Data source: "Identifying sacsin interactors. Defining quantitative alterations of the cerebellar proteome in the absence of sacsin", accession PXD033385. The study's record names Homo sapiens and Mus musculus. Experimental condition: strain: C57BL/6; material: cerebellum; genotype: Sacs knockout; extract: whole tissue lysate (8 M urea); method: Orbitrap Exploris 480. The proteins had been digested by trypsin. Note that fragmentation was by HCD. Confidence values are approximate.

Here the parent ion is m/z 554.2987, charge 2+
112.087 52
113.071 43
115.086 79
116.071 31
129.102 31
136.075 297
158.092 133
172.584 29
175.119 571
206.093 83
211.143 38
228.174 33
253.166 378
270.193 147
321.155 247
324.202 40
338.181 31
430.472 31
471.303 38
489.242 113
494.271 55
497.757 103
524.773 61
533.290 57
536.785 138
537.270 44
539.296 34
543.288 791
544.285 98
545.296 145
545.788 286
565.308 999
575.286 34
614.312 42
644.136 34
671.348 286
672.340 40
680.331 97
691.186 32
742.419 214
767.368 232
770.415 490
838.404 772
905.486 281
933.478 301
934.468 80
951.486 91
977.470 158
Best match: LRASDAGVYR, 0.99
Mods: none
Chemical formula: C47H78N16O15
Protein: Versican core protein (Vcan, E9PYH0)
Position in protein: 120-129
Protein's organism: Mus musculus
Measured neutral mass: 1106.583 Da
Order not shown by the fragments: none
Annotated peaks:
175.119  y1
338.181  y2
494.271  y4
565.308  y5
680.331  y6
767.368  y7
838.404  y8
497.757  y9++
270.193  b2
543.288  b5
671.348  b7
770.415  b8
933.478  b9
158.092  y1-NH3
321.155  y2-NH3
977.470  y9-NH3
489.242  y9-NH3++
253.166  b2-NH3
324.202  b3-NH3
742.419  a8
905.486  a9
545.296  precursor-H2O++
545.788  precursor-NH3++
112.087  R-NH3 immonium
136.075  Y immonium